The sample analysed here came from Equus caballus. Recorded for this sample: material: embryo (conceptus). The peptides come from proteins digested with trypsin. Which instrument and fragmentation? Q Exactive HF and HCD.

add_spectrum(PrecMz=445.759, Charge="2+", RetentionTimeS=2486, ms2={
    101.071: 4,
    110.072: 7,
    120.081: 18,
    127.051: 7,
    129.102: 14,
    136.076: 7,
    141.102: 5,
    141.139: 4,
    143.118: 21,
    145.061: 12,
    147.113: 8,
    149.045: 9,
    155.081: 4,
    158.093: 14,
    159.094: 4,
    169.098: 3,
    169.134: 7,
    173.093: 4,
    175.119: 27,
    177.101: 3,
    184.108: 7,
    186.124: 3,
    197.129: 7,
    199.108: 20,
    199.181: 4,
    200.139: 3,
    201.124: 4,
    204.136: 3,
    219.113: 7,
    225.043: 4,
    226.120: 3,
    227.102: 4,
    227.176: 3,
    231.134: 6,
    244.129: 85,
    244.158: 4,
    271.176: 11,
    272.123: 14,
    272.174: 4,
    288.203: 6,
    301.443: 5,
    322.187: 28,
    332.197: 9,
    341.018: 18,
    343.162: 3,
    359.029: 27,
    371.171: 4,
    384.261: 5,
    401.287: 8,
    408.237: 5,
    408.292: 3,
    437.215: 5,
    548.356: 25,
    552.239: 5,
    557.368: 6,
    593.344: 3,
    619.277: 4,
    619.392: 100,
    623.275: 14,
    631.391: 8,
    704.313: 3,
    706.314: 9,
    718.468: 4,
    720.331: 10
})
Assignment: [Carbamidomethyl]-DVAFLLR - low; else D[Carbamidomethyl]VAFLLR - very low
Positional isomers that this scan does not fully resolve.
Source protein: Arylsulfatase K (ARSK, F6PQA7)
Protein positions: 152-158
Taxon: Equus caballus
Assignments for the first candidate: F immonium at 120.081; a1 at 145.061; y1-NH3 at 158.093; y1 at 175.119; LL-CO internal at 199.181; AF internal at 219.113; LL internal at 227.176; a2 at 244.129; y2-NH3 at 271.176; b2 at 272.123; y2 at 288.203; AFL internal at 332.197; b3 at 343.162; y3-NH3 at 384.261; y3 at 401.287; y4 at 548.356; y5 at 619.392; y6 at 718.468